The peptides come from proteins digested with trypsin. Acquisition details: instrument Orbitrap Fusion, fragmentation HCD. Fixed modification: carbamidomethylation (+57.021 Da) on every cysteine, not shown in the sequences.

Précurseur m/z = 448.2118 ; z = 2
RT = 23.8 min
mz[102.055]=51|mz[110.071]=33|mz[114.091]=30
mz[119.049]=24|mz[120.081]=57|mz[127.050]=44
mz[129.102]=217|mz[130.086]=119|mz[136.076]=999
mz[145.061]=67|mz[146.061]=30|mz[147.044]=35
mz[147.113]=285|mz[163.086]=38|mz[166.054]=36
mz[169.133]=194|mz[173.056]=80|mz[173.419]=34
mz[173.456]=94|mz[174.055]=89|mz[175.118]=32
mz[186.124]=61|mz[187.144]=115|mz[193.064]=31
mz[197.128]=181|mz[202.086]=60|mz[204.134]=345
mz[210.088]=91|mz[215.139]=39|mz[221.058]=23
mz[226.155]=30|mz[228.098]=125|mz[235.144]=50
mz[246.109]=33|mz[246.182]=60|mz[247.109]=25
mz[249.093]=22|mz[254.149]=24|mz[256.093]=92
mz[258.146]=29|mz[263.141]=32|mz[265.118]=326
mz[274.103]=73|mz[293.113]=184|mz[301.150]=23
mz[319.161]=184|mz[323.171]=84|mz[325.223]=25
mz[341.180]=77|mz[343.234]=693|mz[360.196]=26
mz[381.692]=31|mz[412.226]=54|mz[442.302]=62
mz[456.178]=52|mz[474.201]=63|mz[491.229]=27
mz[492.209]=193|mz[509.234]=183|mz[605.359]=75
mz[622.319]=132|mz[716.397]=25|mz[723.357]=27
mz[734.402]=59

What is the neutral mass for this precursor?
894.409 Da, the result of (m/z minus 1.00728) times 2.

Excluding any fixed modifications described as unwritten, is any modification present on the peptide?
Yes: oxidation to kynurenine on W5.

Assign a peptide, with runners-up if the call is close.
DGTIW[+3.9949]DGK, high

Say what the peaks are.
- 129.102: y1-H2O
- 130.086: y1-NH3
- 145.061: a2
- 147.113: y1
- 173.056: b2
- 186.124: y2-H2O
- 204.134: y2
- 246.109: a3
- 256.093: b3-H2O
- 274.103: b3
- 301.150: y3-H2O
- 319.161: y3
- 381.692: y7-H2O++
- 491.229: y4-H2O
- 492.209: y4-NH3
- 509.234: y4
- 622.319: y5

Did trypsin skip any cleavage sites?
No site was missed.

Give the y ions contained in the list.
y1, y2, y3, y4 and y5.